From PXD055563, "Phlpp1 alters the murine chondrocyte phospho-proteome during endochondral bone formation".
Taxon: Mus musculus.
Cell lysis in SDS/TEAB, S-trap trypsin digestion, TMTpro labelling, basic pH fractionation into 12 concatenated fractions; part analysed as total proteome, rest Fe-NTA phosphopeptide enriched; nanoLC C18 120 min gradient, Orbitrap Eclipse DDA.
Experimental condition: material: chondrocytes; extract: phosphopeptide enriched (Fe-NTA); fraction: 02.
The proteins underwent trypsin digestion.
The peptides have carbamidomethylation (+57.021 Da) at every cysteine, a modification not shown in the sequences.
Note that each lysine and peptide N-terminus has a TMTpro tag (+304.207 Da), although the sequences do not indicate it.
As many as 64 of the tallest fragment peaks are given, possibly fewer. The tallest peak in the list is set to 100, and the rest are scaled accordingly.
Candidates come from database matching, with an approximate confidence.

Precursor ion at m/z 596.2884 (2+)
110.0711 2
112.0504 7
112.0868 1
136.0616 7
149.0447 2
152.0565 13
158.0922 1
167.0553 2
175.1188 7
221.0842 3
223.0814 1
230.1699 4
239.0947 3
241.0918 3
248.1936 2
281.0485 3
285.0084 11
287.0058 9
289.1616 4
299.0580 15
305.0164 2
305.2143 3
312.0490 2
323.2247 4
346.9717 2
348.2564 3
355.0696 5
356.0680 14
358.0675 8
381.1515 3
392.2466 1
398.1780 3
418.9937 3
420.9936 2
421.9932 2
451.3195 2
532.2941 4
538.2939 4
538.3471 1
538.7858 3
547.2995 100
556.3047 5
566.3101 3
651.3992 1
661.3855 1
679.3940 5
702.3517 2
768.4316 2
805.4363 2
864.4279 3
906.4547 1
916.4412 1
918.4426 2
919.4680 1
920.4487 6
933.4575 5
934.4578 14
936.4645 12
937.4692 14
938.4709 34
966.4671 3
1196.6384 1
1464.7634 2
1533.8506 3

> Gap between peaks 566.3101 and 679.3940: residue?
The residue mass of leucine or isoleucine (L/I) is 113.0841, which matches the gap of 113.0839.

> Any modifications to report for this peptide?
Yes, report phosphorylation on S6.

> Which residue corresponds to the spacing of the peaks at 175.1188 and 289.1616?
The two peaks differ by 114.0428; this matches asparagine (N), residue mass 114.0429.

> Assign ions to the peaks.
175.1188 y1 +R, 289.1616 y2 +N, 392.2466 b1 +S, 566.3101 b3 +SS, 679.3940 b4 +L, 158.0922 y1-NH3, 702.3517 y7-H3PO4, 661.3855 b4-H2O, 805.4363 b6-H3PO4, 651.3992 a4, 547.2995 prec-H3PO4(2+), 112.0868 immonium R-NH3, 305.2143 intact tag

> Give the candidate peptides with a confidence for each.
1. SSSLGS(ph)NR - 0.99

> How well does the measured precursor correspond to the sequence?
By calculation the m/z is 596.2881, which means an error of +0.4 ppm.

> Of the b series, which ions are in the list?
b1, b3 and b4.